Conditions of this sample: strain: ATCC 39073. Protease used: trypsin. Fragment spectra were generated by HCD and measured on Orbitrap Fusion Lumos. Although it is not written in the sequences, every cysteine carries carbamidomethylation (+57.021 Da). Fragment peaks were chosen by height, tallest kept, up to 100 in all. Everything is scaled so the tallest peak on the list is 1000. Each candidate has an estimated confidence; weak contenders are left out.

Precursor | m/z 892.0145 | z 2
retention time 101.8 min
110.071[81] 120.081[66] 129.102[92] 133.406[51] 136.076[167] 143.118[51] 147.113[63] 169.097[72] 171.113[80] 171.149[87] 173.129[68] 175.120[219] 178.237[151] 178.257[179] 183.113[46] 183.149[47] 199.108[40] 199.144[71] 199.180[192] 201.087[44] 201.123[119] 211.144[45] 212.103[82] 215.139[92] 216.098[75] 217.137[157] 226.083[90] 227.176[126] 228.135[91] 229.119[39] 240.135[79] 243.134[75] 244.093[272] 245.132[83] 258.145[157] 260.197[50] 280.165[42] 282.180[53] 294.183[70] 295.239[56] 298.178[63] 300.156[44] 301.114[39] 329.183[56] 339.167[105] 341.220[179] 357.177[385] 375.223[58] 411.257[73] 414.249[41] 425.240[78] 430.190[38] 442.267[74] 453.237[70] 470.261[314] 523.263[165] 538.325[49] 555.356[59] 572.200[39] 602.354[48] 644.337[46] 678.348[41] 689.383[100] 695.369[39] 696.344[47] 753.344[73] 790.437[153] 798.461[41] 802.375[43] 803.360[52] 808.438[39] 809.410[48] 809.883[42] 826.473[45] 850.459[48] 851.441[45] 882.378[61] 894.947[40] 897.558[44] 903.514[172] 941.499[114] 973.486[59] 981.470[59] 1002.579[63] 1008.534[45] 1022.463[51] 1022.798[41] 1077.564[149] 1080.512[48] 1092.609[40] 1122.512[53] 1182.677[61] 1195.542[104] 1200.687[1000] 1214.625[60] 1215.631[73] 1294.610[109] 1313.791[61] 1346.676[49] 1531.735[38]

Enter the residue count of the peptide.
Length: 16 residues.

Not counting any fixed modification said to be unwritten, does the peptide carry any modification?
No reportable modification.

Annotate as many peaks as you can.
147.113 y1 +K | 260.197 y2 +L | 375.223 y3 +D | 602.354 y5 +NL | 689.383 y6 +S | 790.437 y7 +T | 903.514 y8 +I | 1002.579 y9 +V | 1200.687 y11 +PT | 227.176 b2 +LI | 341.220 b3 +N | 470.261 b4 +E | 129.102 y1-H2O | 1182.677 y11-H2O | 826.473 y15-H2O++ | 453.237 b4-NH3 | 199.180 a2 | 442.267 a4 | 280.165 internal PTV-H2O | 298.178 internal PTV | 339.167 internal INE-H2O | 357.177 internal INE | 411.257 internal LPTV | 430.190 internal SNLD

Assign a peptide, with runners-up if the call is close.
LINELPTVITSNLDLK, 0.99
Apparently also in the isolation window: SGLAGGDVAGVGLSGQMHGAVVLDANYR, charge 3, m/z 891.12; its peaks: 175.120 y1 | 258.145 b3 | 329.183 b4 | 523.263 y4 | 1077.564 y10 | 1214.625 y11